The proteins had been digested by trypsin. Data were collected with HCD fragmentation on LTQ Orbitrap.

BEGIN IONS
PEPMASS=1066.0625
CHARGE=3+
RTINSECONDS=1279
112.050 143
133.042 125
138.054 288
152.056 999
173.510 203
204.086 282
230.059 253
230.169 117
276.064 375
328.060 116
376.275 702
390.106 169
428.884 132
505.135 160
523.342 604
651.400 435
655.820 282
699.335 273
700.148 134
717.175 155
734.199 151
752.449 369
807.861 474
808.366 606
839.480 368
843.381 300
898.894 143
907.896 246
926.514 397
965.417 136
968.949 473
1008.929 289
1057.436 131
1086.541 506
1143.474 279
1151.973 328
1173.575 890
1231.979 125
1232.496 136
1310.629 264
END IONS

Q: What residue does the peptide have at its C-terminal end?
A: The residue is lysine (K).

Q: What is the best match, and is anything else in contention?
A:
- C(+57.02)DNDNDC(+57.02)GDNSDEAGC(+57.02)SHSC(+57.02)SSTQFK(+229.16) (prob. 0.99)

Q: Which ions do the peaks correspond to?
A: 133.042 (a1), 230.169 (intact tag), 276.064 (b2), 376.275 (y1), 390.106 (b3), 505.135 (b4), 523.342 (y2), 651.400 (y3), 655.820 (y9++), 699.335 (y10++), 717.175 (b6-NH3), 734.199 (b6), 752.449 (y4), 807.861 (y12++), 808.366 (y12++ 13C), 839.480 (y5), 843.381 (y13++), 898.894 (y14-H2O++), 907.896 (y14++), 926.514 (y6), 965.417 (y15++), 1008.929 (y16++), 1057.436 (y17-NH3++), 1086.541 (y7), 1151.973 (y19++), 1173.575 (y8), 1231.979 (y20++), 1310.629 (y9)